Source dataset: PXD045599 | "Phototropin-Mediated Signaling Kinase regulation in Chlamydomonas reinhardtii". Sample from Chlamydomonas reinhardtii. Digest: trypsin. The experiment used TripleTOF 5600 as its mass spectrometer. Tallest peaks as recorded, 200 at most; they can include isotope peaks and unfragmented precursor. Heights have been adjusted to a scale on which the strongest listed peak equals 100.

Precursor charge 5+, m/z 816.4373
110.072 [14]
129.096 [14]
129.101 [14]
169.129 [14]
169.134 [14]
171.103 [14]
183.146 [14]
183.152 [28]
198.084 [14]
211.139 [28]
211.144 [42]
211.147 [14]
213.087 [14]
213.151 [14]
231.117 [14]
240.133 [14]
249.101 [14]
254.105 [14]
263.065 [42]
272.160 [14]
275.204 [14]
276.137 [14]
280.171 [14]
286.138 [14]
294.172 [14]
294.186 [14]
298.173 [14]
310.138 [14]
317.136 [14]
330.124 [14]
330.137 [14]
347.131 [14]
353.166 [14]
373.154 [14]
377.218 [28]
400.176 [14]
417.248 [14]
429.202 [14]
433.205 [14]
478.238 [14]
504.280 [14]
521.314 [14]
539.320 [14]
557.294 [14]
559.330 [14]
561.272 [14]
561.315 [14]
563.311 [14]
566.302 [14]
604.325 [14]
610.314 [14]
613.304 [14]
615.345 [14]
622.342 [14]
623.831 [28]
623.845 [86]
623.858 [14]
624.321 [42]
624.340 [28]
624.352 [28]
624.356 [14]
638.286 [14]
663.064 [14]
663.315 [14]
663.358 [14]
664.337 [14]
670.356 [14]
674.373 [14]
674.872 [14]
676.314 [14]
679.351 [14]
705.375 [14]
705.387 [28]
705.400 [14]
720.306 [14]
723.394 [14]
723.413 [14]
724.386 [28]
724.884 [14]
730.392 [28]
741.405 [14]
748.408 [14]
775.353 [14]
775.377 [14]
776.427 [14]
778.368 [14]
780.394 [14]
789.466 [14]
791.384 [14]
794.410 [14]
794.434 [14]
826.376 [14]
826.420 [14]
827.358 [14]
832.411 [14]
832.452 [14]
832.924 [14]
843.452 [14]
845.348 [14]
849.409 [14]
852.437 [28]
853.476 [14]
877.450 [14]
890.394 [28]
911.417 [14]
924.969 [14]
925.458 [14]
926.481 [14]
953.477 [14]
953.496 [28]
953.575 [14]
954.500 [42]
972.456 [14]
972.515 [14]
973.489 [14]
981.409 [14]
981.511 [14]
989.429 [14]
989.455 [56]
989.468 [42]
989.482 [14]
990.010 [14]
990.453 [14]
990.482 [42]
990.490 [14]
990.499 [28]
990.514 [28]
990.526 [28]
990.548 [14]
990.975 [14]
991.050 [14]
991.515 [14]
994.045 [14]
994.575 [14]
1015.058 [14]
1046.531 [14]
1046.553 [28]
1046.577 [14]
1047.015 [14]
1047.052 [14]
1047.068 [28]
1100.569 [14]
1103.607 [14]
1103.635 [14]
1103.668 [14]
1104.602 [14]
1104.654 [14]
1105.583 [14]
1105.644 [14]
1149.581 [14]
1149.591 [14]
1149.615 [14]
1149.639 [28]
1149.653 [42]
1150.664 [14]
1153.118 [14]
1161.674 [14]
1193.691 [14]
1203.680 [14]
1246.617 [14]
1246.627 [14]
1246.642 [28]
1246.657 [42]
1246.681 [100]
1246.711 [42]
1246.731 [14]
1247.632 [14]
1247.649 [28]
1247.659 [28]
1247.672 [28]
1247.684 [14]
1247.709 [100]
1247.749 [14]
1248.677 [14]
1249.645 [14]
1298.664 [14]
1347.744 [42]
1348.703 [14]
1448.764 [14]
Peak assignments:
* 275.204 = y2 +KK
* 604.325 = y5 +EAE
* 705.375 = y6 +T
* 852.437 = y7 +F
* 953.496 = y8 +T
* 1149.615 = y10 +PV
* 1246.657 = y11 +P
* 623.831 = y11^2+
* 674.373 = y12^2+ +T
* 1448.764 = y13 +T
* 832.411 = y15^2+ +SQ
* 994.045 = y18^2+ +PLL
* 286.138 = b3 +GLD
* 561.272 = b5 +M[Oxidation]K
* 775.353 = b7 +DV
* 890.394 = b8 +D
* 989.455 = b9 +V
* 1298.664 = b12 +PVI
* 775.377 = b15^2+ +GGH
* 990.010 = b20^2+
* 1046.553 = b21^2+ +L
* 730.392 = b22^3+ +P
* 877.450 = b26^3+
* 129.101 = y1-H2O
* 566.302 = y10-H2O^2+
* 780.394 = y14-NH3^2+
* 330.137 = b6-NH3^2+
* 925.458 = b9-CH4SO
* 1348.703 = b14-CH4SO
* 110.072 = imm H
* 674.872 = y12^2+ isotope
* 1047.052 = b21^2+ isotope
What it could be:
  GLDM[Oxidation]KDVDVPVIGGHAGSTILPLLSQTTPPVTFTEAEKK: 90%
Modified residues: oxidation on M4
Chemical formula: C181H297N45O59S
Theoretical neutral mass: 4077.1344 Da
Precursor error: +3.9 ppm
Intensity explained: 18%
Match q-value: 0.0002
From protein: malate dehydrogenase (MDH2, P93106)
Location: 198-236
Organism: Chlamydomonas reinhardtii
Neutral mass: 4077.150 Da
Order not shown by the fragments: G1-D3, M4-K5, D6-V7, P10-I12, G13-H15, A16-I20, S25-Q26, P30-V31, E35-E37